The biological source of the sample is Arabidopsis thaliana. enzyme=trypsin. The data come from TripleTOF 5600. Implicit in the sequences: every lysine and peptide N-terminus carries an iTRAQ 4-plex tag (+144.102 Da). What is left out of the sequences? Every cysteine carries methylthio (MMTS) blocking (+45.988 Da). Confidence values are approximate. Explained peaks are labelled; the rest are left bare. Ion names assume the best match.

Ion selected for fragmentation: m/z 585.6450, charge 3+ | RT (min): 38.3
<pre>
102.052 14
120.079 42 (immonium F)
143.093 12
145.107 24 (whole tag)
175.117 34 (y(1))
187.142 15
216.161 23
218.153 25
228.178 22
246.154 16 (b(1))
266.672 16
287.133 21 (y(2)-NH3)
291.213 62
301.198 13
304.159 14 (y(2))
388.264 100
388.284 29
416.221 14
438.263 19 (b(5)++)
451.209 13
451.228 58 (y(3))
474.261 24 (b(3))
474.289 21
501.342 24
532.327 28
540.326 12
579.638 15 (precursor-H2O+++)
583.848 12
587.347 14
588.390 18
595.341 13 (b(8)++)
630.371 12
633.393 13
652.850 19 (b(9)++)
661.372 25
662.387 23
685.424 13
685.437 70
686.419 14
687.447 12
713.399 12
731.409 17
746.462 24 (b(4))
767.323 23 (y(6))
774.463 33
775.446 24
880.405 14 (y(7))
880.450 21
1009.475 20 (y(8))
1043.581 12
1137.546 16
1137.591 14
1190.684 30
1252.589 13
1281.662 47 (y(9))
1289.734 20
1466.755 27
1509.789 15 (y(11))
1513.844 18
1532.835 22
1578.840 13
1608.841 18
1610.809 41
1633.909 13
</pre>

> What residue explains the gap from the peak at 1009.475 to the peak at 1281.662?
The gap is 272.187, which matches lysine (K) with an iTRAQ 4-plex tag, residue mass 272.197.

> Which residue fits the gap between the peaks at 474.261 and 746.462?
Taking the difference yields 272.201, in agreement with lysine (K) with an iTRAQ 4-plex tag, residue mass 272.197.

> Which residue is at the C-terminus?
Arginine, symbol R.

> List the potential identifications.
- TLDKELSNDFER, probability 0.99

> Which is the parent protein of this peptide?
Annexin D1 (ANN1, Q9SYT0), residues 64 to 75.

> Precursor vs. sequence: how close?
Referenced to the computed m/z of 585.6436, the error is +2.4 ppm.

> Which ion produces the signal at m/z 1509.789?
What appears at m/z 1509.789 is y(11), namely the last 11 residues (LDKELSNDFER), charge 1+.

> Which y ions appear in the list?
y1, y2, y3, y6, y7, y8, y9 and y11.